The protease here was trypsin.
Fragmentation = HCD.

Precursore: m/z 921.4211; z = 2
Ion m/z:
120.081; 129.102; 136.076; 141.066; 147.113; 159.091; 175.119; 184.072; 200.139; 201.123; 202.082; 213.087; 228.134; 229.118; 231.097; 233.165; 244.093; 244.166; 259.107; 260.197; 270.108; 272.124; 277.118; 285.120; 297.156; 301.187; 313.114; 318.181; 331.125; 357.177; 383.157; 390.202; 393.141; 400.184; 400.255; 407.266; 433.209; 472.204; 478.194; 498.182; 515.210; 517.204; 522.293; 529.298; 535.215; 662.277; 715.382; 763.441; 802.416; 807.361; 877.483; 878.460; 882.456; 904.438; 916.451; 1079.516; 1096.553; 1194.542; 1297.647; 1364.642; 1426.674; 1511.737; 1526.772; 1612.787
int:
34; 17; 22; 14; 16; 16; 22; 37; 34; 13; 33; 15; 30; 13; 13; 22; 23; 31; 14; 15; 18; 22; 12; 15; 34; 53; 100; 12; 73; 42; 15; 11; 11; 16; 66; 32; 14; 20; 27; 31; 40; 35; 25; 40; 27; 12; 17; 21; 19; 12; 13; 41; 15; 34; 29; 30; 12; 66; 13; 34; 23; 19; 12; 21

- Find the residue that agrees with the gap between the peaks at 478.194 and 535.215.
  Difference 57.021, in line with glycine (G) (residue mass 57.021).

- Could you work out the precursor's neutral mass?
  With 1.00728 as the proton mass, (m/z − 1.00728) × 2 = 1840.828 Da.

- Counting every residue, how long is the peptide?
  16 residues.

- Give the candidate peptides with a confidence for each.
  [Carbamyl]-GTEFGIDYNSWEVGPK
Probability correct: 0.99

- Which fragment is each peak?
  147.113 [y1]; 244.166 [y2]; 301.187 [y3]; 400.255 [y4]; 529.298 [y5]; 715.382 [y6]; 802.416 [y7]; 916.451 [y8]; 1079.516 [y9]; 1194.542 [y10]; 1364.642 [y12]; 202.082 [b2]; 331.125 [b3]; 478.194 [b4]; 535.215 [b5]; 129.102 [y1-18]; 184.072 [b2-18]; 313.114 [b3-18]; 517.204 [b5-18]; 201.123 [int(ID-28)]; 213.087 [int(TE-18)]; 229.118 [int(ID)]; 231.097 [int(TE)]; 259.107 [int(EF-18)]; 277.118 [int(EF)]; 318.181 [int(FGI)]; 393.141 [int(DYN)]; 433.209 [int(FGID)]; 120.081 [Imm-F]; 136.076 [Imm-Y]; 159.091 [Imm-W]